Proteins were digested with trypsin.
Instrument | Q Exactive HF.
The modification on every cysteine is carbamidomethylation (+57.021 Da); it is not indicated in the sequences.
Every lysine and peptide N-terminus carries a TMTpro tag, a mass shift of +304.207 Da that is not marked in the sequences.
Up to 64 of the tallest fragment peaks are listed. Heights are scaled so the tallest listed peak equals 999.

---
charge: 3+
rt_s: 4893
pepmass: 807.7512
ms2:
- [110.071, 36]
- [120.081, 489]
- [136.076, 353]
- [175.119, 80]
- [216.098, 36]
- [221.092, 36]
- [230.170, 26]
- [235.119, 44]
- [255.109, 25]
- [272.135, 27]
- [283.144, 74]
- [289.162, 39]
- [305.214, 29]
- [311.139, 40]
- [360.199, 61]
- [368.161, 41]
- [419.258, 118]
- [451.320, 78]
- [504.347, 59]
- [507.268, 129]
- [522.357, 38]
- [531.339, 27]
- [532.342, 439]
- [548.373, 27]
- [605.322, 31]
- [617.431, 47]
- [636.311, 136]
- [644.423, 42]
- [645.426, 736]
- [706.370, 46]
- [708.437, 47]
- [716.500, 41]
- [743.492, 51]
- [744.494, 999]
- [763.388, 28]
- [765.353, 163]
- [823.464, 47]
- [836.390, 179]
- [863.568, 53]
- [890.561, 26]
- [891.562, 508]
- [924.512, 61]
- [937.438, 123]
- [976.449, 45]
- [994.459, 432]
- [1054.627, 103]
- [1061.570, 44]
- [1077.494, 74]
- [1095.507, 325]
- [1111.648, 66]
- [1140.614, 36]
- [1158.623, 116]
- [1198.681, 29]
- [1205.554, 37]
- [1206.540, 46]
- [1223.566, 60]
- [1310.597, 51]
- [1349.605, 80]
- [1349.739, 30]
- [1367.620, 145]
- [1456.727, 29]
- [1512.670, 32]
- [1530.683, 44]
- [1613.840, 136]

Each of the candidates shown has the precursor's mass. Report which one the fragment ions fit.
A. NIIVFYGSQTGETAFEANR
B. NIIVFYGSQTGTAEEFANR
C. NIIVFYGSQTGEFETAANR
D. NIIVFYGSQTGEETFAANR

The answer is B.

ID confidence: 99%
Peak annotations: 744.494 is b(4), 645.426 is b(3), 891.562 is b(5), 120.081 is F immonium, 532.342 is b(2), 994.459 is y(9), 136.076 is Y immonium, 1095.507 is y(10), 836.390 is y(7), 765.353 is y(6), 1367.620 is y(13), 636.311 is y(5), 507.268 is y(4), 937.438 is y(8), 419.258 is b(1), 1054.627 is b(6), 175.119 is y(1), 1349.605 is y(13)-H2O, 283.144 is int FY-CO, 1077.494 is y(10)-H2O, 1111.648 is b(7), 360.199 is y(3), 1223.566 is y(11), 504.347 is a(2), 863.568 is a(5), 1310.597 is y(12), 617.431 is a(3), 1206.540 is y(11)-NH3, 976.449 is y(9)-H2O, 1530.683 is y(14), 368.161 is int FYG, 716.500 is a(4), 311.139 is int FY, 289.162 is y(2), 1205.554 is y(11)-H2O, 216.098 is int SQ, 221.092 is int YG, 1512.670 is y(14)-H2O, 305.214 is intact tag, 1198.681 is b(8), 272.135 is y(2)-NH3